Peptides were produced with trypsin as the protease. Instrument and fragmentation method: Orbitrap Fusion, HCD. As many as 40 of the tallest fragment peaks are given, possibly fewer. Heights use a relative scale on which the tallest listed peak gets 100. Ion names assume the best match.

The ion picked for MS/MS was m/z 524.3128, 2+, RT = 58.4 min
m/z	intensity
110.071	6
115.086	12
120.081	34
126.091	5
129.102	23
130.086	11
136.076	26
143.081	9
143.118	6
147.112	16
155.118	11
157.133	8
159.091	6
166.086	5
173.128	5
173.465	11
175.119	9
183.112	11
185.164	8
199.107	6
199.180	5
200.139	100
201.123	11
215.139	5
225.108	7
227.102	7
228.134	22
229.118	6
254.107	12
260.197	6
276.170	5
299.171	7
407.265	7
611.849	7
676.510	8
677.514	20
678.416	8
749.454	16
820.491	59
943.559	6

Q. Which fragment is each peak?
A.
147.112  y(1)
260.197  y(2)
407.265  y(3)
678.416  y(6)
749.454  y(7)
820.491  y(8)
228.134  b(2)
299.171  b(3)
129.102  y(1)-H2O
130.086  y(1)-NH3
200.139  a(2)
115.086  internal AA-CO
143.081  internal AA
173.128  internal SL-CO
183.112  internal SL-H2O
201.123  internal SL
120.081  imm(F)

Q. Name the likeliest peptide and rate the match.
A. NIAASLAFLK (confident)